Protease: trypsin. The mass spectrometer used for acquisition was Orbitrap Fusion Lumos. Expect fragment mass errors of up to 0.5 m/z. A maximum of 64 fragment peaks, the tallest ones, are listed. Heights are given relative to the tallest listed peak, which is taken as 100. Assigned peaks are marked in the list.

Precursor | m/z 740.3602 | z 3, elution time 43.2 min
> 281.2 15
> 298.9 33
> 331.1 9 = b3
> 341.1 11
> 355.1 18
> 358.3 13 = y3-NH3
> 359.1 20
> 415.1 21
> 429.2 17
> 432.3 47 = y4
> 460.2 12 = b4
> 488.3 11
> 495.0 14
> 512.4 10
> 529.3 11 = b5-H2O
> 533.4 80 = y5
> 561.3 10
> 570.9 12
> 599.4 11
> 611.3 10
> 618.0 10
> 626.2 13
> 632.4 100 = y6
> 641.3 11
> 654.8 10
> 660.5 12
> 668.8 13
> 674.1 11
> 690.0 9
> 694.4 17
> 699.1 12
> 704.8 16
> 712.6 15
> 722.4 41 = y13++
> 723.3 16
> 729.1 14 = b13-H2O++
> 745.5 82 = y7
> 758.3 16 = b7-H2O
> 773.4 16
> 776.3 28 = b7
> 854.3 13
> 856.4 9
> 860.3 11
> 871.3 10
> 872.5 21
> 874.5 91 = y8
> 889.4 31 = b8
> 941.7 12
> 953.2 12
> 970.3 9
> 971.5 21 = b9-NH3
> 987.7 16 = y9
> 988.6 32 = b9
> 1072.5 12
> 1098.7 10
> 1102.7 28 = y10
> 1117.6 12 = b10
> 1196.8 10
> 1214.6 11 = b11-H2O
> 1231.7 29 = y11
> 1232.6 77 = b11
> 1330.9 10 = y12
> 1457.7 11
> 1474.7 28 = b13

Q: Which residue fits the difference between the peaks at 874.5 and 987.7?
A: Subtraction gives 113.2, which matches the residue mass of leucine or isoleucine (L/I) (113.1).

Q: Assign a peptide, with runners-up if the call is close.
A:
  SQDESNDLVEDLEIVTGVTR 99%

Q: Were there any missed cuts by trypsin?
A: Zero missed sites.

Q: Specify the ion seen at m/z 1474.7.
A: m/z 1474.7 = b13; the first 13 residues (SQDESNDLVEDLE), charge 1+.